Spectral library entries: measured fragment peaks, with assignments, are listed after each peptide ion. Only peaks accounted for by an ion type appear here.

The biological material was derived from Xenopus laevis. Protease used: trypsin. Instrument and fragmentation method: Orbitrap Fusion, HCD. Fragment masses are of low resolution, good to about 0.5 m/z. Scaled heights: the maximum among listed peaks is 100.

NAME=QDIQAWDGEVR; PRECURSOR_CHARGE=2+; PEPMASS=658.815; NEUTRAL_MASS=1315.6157
Mass         I            Ion
159.06       16           imm W
175.12       21           y1
226.02       39           b2-H2O
244.06       62           b2
274.18       51           y2
339.21       19           b3-H2O
340.13       27           b3-NH3
357.08       50           b3
358.20       12           b3 isotope
460.11       79           y4
461.19       19           y4 isotope
467.14       24           b4-H2O
485.16       23           b4
539.24       26           b5-NH3
575.12       44           y5
649.98       80           prec-H2O 2+
761.25       87           y6
762.25       45           y6 isotope
832.26       100          y7
833.24       55           y7 isotope
942.31       14           y8-H2O
943.38       24           y8-NH3
944.26       13           y8-NH3 isotope
960.33       53           y8
1025.31      6            b9-H2O
1073.44      23           y9
1188.46      13           y10
END
Estimated probability: 0.99

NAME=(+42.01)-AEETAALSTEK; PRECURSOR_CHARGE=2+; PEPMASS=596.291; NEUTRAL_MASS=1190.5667
Mass         I            Ion
129.17       48           y1-H2O
147.04       22           y1
243.10       60           b2
259.03       39           y2-NH3
372.12       21           b3
377.16       26           y3
446.23       26           y4-H2O
455.17       32           b4-H2O
464.18       76           y4
465.16       19           y4 isotope
473.10       15           b4
526.23       38           b5-H2O
577.33       38           y5
587.41       26           prec-H2O 2+
630.28       10           y6-H2O
631.31       18           y6-NH3
648.31       100          y6
649.19       33           y6 isotope
719.37       64           y7
720.34       29           y7 isotope
820.41       62           y8
821.43       36           y8 isotope
931.52       11           y9-H2O
949.41       26           y9
1017.45      5            a10
1060.48      8            y10-H2O
1061.57      7            y10-H2O isotope
1078.48      10           y10
1079.49      7            y10 isotope
END
Estimated probability: 0.99

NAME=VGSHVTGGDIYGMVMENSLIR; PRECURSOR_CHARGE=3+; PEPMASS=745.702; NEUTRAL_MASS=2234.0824
Mass         I            Ion
129.10       21           a2
136.04       83           imm Y
175.17       23           y1
244.15       16           b3
288.21       11           y2
381.01       15           b4
480.01       16           b5
488.38       10           y4
585.31       13           y5-NH3
602.41       29           y5
731.33       50           y6
732.36       18           y6 isotope
810.25       41           b9
811.16       14           b9 isotope
862.30       100          y7
923.39       36           b10
924.41       27           b10 isotope
961.39       48           y8
1143.50      34           b12
1144.44      20           b12 isotope
1149.52      28           y10
1274.58      15           b13
END
Estimated probability: 0.99

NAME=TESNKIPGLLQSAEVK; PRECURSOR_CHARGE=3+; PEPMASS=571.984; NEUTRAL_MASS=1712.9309
Mass         I            Ion
129.11       84           y1-H2O
147.08       30           y1
203.09       45           a2
231.01       36           b2
246.17       41           y2
512.19       100          y10-H2O 2+
533.14       41           y5
644.28       28           y6-NH3
661.29       37           y6
662.23       15           y6 isotope
673.28       24           b6
674.39       12           b6 isotope
774.33       27           y7
827.29       16           b8
940.38       19           b9
941.39       9            b9 isotope
944.36       9            y9
1041.41      56           y10
1042.45      31           y10 isotope
1053.61      5            b10
1154.67      2            y11
END
Estimated probability: 0.99